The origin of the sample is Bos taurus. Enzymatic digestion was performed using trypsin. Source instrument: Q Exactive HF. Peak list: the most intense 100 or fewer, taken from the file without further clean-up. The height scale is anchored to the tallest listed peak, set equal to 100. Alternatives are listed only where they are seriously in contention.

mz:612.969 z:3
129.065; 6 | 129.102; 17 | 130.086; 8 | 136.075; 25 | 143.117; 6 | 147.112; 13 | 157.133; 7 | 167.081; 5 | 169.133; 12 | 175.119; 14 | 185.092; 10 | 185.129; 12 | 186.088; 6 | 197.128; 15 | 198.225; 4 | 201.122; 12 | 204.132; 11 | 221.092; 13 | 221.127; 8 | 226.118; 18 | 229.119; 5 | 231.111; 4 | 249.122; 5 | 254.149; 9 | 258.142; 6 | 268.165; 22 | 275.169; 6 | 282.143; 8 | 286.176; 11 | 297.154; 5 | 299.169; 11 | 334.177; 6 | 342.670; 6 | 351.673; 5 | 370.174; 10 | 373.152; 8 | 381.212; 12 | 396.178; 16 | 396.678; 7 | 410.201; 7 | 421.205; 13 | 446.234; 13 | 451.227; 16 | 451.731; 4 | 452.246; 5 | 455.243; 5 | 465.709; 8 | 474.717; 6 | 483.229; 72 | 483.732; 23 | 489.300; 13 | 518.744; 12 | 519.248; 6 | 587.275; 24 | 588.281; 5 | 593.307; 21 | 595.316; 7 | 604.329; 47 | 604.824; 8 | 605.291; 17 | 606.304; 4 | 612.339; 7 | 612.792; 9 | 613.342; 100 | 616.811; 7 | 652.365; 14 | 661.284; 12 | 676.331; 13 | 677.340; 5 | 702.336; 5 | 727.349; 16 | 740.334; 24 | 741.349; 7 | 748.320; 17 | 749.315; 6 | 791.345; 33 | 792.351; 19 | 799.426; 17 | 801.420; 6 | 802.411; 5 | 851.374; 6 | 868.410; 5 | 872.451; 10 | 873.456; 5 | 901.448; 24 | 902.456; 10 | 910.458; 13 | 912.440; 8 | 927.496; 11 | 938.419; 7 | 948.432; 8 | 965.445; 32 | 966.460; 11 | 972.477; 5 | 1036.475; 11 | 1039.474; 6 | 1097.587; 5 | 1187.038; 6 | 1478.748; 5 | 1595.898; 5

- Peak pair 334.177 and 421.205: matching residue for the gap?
  The peaks are 87.028 apart, matching serine (S) with residue mass 87.032.

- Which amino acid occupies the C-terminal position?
  It is lysine (K).

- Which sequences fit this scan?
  {"YGLSPSPVAPQM[Oxidation]FGNAGK": "almost certain, 99%"}

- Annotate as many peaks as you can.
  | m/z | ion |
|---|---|
| 147.112 | y1 +K |
| 204.132 | y2 +G |
| 275.169 | y3 +A |
| 446.234 | y5 +GN |
| 593.307 | y6 +F |
| 297.154 | y6^2 |
| 740.334 | y7 +M[Oxidation] |
| 868.410 | y8 +Q |
| 965.445 | y9 +P |
| 483.229 | y9^2 |
| 1036.475 | y10 +A |
| 518.744 | y10^2 |
| 616.811 | y12^2 +PV |
| 221.092 | b2 +YG |
| 334.177 | b3 +L |
| 421.205 | b4 +S |
| 605.291 | b6 +PS |
| 702.336 | b7 +P |
| 801.420 | b8 +V |
| 872.451 | b9 +A |
| 129.102 | y1-H2O |
| 130.086 | y1-NH3 |
| 258.142 | y3-NH3 |
| 851.374 | y8-NH3 |
| 901.448 | y9-CH4SO |
| 948.432 | y9-NH3 |
| 451.227 | y9-CH4SO^2 |
| 474.717 | y9-NH3^2 |
| 587.275 | b6-H2O |
| 268.165 | internal-PVA |
| 282.143 | internal-PSP |
| 373.152 | internal-PQM[Oxidation] |
| 381.212 | internal-PSPV |
| 452.246 | internal-PSPVA |
| 136.075 | imm Y |
| 451.731 | y9-CH4SO^2 isotope |
| 483.732 | y9^2 isotope |
| 519.248 | y10^2 isotope |
| 588.281 | b6-H2O isotope |
| 873.456 | b9 isotope |
| 902.456 | y9-CH4SO isotope |
Probably mixed in: QGIQFYTQLK (2+), giving b2 186.088, b3 299.169, y4 489.300, y5 652.365, y6 799.426, y7 927.496, b8 966.460